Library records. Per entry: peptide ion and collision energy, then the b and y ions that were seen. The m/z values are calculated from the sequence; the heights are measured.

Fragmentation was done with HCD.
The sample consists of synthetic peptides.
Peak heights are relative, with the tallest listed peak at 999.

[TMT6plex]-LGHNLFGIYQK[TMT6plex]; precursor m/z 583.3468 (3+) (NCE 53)
269.171|470 b3²⁺
326.192|539 b4²⁺
343.254|250 b1
376.276|220 y1
382.734|20 b5²⁺
400.276|999 b2
504.334|110 y2
537.335|470 b3
606.353|20 y8²⁺
651.378|110 b4
667.398|50 y3
764.462|10 b5
837.503|10 y5

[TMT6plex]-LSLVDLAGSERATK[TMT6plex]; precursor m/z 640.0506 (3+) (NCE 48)
343.254|809 b1
352.734|130 y4²⁺
376.276|609 y1
417.256|20 y5²⁺
430.286|999 b2
477.323|470 y2
489.283|40 y7²⁺
524.801|30 y8²⁺
543.370|699 b3
548.361|460 y3
581.343|190 y9²⁺
642.439|200 b4
704.462|40 y4
757.466|989 b5
870.550|90 b6
941.587|40 b7
977.558|40 y7
1048.595|50 y8
1161.679|50 y9
1214.683|20 b10
1276.706|40 y10

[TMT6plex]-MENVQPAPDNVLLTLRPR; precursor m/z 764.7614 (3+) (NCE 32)
272.172|166 y2
541.346|833 y9²⁺
604.296|500 b3
642.405|166 y5
647.385|500 y11²⁺
703.365|500 b4
731.430|500 y13²⁺
755.489|166 y6
831.423|999 b5
868.573|166 y7
999.513|500 b7
1059.583|166 b17²⁺
1211.593|166 b9
1293.764|333 y11

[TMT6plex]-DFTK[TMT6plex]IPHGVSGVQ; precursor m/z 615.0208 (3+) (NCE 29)
147.076|547 y1
246.145|95 y2
303.166|12 y3
345.197|143 b1
390.198|83 y4
475.789|262 b4²⁺
489.267|12 y5
492.266|12 b2
532.331|999 b5²⁺
546.288|24 y6
580.858|83 b6²⁺
649.387|452 b7²⁺
677.898|297 b8²⁺
683.347|24 y7
727.432|238 b9²⁺
749.933|12 y12²⁺
770.948|83 b10²⁺
780.400|71 y8
799.459|333 b11²⁺
848.993|297 b12²⁺
950.571|12 b4
1063.655|48 b5

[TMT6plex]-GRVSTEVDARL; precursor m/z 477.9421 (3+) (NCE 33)
132.102|20 y1
222.150|30 b2²⁺
315.200|10 b4²⁺
359.240|440 y3
365.724|10 b5²⁺
430.245|110 b6²⁺
474.267|50 y4
479.780|40 b7²⁺
537.293|999 b8²⁺
572.812|50 b9²⁺
573.336|60 y5
702.378|30 y6
803.426|10 y7

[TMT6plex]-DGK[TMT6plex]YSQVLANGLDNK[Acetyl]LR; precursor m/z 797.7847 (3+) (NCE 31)
175.119|310 y1
345.197|270 b1
380.242|60 b3²⁺
461.774|110 b4²⁺
505.290|130 b5²⁺
569.319|819 b6²⁺
572.352|559 y4
618.853|999 b7²⁺
675.395|879 b8²⁺
687.378|120 y5
710.914|420 b9²⁺
767.935|270 b10²⁺
796.446|200 b11²⁺
800.462|60 y6
857.484|290 y7
910.501|230 b13²⁺
967.523|60 b14²⁺
971.527|370 y8
1024.078|150 y16²⁺
1042.564|410 y9
1109.118|130 b16²⁺
1137.630|60 b6
1155.648|340 y10
1236.699|60 b7
1469.807|60 y13

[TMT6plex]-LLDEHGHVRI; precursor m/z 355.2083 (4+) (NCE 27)
240.142|60 y6³⁺
262.669|20 y4²⁺
283.156|40 y7³⁺
288.203|80 y2
291.180|80 y5²⁺
321.498|30 y8³⁺
343.254|999 b1
344.521|20 b7³⁺
359.193|40 y9³⁺
359.709|430 y6²⁺
387.271|160 y3
424.230|90 y7²⁺
447.748|10 b6²⁺
456.338|180 b2
481.744|450 y8²⁺
524.330|100 y4
538.286|30 y9²⁺
571.365|290 b3
581.352|320 y5
700.408|30 b4
718.411|30 y6

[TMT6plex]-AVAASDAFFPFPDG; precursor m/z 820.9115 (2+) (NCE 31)
191.066|10 y2
288.119|999 y3
301.207|20 b1
400.276|50 b2
435.187|70 y4
471.313|40 b3
532.240|180 y5
542.350|60 b4
629.382|30 b5
679.309|50 y6
744.409|170 b6
815.446|260 b7
962.514|430 b8
1109.583|350 b9
1206.636|10 b10
1353.704|70 b11

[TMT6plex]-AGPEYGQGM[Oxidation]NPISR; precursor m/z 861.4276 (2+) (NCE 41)
175.119|749 y1
262.151|230 y2
301.207|979 b1
358.229|689 b2
375.235|40 y3
472.288|689 y4
584.324|999 b4
586.331|390 y5
733.366|20 y6
747.387|519 b5
790.388|20 y7
804.409|350 b6
918.446|20 y8
932.468|390 b7
975.468|20 y9
989.489|350 b8
1136.524|20 b9
1138.531|10 y10
1250.567|40 b10
1460.704|10 b12

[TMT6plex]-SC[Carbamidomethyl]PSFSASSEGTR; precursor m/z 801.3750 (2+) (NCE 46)
175.119|999 y1
276.167|70 y2
317.202|789 b1
333.188|659 y3
462.231|160 y4
477.233|759 b2
549.263|100 y5
574.286|70 b3
636.295|120 y6
661.318|370 b4
707.332|130 y7
794.364|140 y8
808.386|190 b5
895.418|200 b6
941.432|70 y9
966.455|70 b7
1028.464|90 y10
1053.487|50 b8
1125.517|180 y11
1285.548|40 y12

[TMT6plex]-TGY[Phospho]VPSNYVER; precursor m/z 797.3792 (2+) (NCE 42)
175.119|999 y1
304.162|190 y2
331.218|260 b1
388.239|340 b2
403.230|140 y3
566.293|180 y4
631.269|609 b3
632.274|100 y10²⁺
680.336|110 y5
730.337|789 b4
767.368|80 y6
864.421|460 y7
914.422|30 b6
963.489|80 y8
1028.465|160 b7
1263.541|50 y10

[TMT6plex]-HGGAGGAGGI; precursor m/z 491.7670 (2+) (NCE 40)
132.102|220 y1
189.123|170 y2
246.145|60 y3
305.169|470 b5²⁺
333.680|999 b6²⁺
367.229|140 b1
369.198|170 b7²⁺
397.709|100 b8²⁺
424.251|50 b2
481.272|130 b3
552.309|130 b4
609.331|90 b5
666.352|410 b6
737.389|100 b7
794.411|80 b8
851.432|80 b9

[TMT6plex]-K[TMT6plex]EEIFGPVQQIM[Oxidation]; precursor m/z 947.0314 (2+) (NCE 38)
166.053|639 y1
279.137|320 y2
407.196|20 y3
535.254|10 y4
581.847|999 b6²⁺
587.428|230 b1
630.374|390 b7²⁺
679.908|579 b8²⁺
716.471|170 b2
743.937|509 b9²⁺
807.966|140 b10²⁺
845.513|509 b3
958.597|290 b4
1105.666|270 b5
1162.687|330 b6
1259.740|30 b7
1358.808|100 b8